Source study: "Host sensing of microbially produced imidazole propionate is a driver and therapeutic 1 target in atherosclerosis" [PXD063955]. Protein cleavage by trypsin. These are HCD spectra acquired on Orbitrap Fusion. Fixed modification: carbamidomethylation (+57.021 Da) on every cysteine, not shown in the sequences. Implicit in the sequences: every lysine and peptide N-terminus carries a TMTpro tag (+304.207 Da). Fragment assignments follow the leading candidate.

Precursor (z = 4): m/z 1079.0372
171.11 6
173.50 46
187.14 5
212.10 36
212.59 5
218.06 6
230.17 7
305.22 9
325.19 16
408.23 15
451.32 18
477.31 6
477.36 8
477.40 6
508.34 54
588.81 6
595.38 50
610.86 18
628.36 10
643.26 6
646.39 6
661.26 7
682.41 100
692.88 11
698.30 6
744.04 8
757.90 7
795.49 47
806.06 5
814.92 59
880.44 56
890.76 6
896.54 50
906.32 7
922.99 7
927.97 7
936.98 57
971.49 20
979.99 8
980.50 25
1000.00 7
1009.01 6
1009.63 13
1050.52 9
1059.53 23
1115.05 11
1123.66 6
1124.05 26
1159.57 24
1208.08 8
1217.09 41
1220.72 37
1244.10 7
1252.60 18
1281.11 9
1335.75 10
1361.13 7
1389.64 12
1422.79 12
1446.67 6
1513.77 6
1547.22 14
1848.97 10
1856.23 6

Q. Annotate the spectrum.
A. 171.11 (int(GL)), 212.10 (int(PN)), 218.06 (int(GC)), 305.22 (tag ion), 325.19 (int(PNL)), 451.32 (y1), 508.34 (y2), 595.38 (y3), 610.86 (y9++), 628.36 (b6++), 682.41 (y4), 692.88 (b7++), 795.49 (y5), 814.92 (b9++), 880.44 (b10++), 896.54 (y6), 936.98 (b11++), 971.49 (b12-H2O++), 980.50 (b12++), 1000.00 (b13-H2O++), 1009.01 (b13++), 1009.63 (y7), 1050.52 (b14-H2O++), 1059.53 (b14++), 1115.05 (b15-H2O++), 1123.66 (y8), 1124.05 (b15++), 1159.57 (b16++), 1208.08 (b17-H2O++), 1217.09 (b17++), 1220.72 (y9), 1244.10 (b18-NH3++), 1252.60 (b18++), 1281.11 (b19++), 1335.75 (y10), 1361.13 (b20++), 1389.64 (b21++), 1422.79 (y11), 1547.22 (b24++)

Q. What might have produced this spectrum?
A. STSENKEEDMLSGTEADAGCGLSDPNLTLSSGK, 0.99

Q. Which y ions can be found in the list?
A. y1, y2, y3, y4, y5, y6, y7, y8, y9, y10 and y11.

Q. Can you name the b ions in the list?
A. b6, b7, b9, b10, b11, b12, b13, b14, b15, b16, b17, b18, b19, b20, b21 and b24.

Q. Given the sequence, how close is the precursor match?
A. Against the calculated m/z of 1079.0359, the error is +1.2 ppm.

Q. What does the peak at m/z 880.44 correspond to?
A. The peak at m/z 880.44 is assigned to b10++, which represents the first 10 residues (STSENKEEDM), charge 2+.